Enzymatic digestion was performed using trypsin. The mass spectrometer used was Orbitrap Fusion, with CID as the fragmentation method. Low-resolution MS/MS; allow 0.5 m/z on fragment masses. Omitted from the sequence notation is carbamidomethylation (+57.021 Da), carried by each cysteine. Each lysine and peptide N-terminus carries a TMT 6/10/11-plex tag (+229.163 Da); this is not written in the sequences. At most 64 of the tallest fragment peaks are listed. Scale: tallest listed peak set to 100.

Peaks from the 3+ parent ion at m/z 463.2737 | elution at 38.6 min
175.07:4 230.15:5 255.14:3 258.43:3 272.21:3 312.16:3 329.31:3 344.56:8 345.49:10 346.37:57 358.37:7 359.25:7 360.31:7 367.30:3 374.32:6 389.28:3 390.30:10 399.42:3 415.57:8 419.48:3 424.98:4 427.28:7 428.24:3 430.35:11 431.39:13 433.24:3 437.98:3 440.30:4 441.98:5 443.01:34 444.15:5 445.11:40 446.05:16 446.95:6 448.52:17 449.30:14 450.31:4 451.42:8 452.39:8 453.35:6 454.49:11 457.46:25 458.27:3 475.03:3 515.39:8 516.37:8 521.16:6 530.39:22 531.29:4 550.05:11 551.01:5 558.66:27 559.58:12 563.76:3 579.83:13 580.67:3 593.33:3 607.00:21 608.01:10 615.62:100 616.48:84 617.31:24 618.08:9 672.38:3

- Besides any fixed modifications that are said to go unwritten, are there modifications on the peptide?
  No, nothing to report.

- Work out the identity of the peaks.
  y(1) +R	175.07
y(2) +P	272.21
y(3) +G	329.31
y(6) +NTQ	672.38
b(5)^2	530.39
b(6)-H2O^2	550.05

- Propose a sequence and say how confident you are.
  EKNTQGPR
Est. probability: 0.95

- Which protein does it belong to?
  GTP-binding protein 4 (GTPBP4, Q9BZE4), residues 500 to 507.